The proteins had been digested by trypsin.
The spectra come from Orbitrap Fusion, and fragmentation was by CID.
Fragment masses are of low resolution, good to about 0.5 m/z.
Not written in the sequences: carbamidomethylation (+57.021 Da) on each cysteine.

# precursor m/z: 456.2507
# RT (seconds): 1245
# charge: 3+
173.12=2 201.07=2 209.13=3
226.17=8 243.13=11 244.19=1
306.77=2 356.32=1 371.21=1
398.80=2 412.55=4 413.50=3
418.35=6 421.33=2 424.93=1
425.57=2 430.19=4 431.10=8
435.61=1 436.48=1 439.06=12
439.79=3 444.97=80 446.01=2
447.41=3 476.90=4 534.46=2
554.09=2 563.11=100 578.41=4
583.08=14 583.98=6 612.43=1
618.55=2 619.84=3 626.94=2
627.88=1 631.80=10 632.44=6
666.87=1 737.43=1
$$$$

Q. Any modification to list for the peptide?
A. No modification to report.

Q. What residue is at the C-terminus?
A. The residue is lysine (K).

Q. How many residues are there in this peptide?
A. Residues: 12.

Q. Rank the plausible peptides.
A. NQGDQLVHATRK (99%)

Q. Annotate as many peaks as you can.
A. 226.17 -> b2-NH3+, 243.13 -> b2+, 418.35 -> y11+++, 476.90 -> y8++, 534.46 -> y9++, 563.11 -> y10++

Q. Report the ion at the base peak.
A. The peak at m/z 563.11 is assigned to y10++, which represents the last 10 residues (GDQLVHATRK), charge 2+.

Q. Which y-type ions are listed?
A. y8, y9, y10 and y11.

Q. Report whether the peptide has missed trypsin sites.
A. 1 altogether: after R11.